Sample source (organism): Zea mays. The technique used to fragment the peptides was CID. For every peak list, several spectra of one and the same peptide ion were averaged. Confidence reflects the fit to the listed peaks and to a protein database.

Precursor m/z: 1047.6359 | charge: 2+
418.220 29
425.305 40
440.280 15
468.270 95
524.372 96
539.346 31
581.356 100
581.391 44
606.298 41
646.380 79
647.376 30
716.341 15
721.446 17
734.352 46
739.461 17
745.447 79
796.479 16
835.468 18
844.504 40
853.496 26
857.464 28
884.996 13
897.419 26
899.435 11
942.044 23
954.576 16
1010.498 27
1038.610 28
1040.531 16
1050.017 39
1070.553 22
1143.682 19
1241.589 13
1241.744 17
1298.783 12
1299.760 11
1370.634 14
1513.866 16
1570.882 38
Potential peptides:
1) LVLVVGGTGGVGQLVVASLLSR, probability 90%
Modifications: none
Elemental formula: C94H168N26O27
Monoisotopic mass: 2093.2572 Da
Explained intensity: 51%
Backbone bonds with an ion: 10 of 21
Residues the ladder does not order: L1-L3, G7-T8, V11-L14, A17-R22
Labelled peaks:
418.220 29 unassigned
425.305 40 b4
440.280 15 int QLVV
468.270 95 unassigned
524.372 96 b5
539.346 31 unassigned
581.356 100 unassigned
581.391 44 b6
606.298 41 unassigned
646.380 79 y6
647.376 30 y6 isotope
716.341 15 unassigned
721.446 17 b8-H2O
734.352 46 unassigned
739.461 17 b8
745.447 79 y7
796.479 16 b9
835.468 18 y18 2+
844.504 40 y8
853.496 26 b10
857.464 28 unassigned
884.996 13 y19 2+
897.419 26 unassigned
899.435 11 unassigned
942.044 23 unassigned
954.576 16 unassigned
1010.498 27 unassigned
1038.610 28 precursor-H2O 2+
1040.531 16 unassigned
1050.017 39 unassigned
1070.553 22 unassigned
1143.682 19 unassigned
1241.589 13 unassigned
1241.744 17 y12
1298.783 12 y13
1299.760 11 unassigned
1370.634 14 unassigned
1513.866 16 y16
1570.882 38 y17